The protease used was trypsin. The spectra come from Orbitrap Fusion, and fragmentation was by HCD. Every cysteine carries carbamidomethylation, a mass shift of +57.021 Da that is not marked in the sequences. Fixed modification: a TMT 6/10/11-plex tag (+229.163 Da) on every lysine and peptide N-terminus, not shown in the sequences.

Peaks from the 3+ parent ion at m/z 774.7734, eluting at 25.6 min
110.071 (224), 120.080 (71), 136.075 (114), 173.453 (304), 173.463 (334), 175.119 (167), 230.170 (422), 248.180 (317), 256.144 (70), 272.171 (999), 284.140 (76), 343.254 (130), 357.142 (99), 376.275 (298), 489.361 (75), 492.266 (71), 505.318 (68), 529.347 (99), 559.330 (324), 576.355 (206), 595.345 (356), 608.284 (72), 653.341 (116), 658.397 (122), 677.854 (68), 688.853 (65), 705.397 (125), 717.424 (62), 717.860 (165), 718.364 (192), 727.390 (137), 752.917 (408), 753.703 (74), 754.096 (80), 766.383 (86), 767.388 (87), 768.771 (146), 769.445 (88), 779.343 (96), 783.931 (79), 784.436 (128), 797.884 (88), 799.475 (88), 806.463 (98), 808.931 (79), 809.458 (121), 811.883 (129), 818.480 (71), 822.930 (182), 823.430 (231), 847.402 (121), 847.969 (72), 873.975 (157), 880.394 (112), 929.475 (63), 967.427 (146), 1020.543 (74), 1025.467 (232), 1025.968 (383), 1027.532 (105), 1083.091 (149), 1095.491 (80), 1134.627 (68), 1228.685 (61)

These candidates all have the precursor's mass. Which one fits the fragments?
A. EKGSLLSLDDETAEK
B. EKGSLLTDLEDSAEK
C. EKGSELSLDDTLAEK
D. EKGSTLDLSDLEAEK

Choice D, EKGSTLDLSDLEAEK. Matches (b and y ions) = 4 for A, 5 for B, 6 for C and 10 for D.

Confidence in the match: high, 99%
Identified fragments:
ion	m/z
y(1)	376.275
y(2)	505.318
y(3)	576.355
y(4)	705.397
y(5)	818.480
y(7)	1020.543
b(7)(2+)	595.345
b(10)(2+)	752.917
b(11)(2+)	809.458
b(12)(2+)	873.975
y(3)-NH3	559.330
parent-H2O(3+)	768.771
whole tag	230.170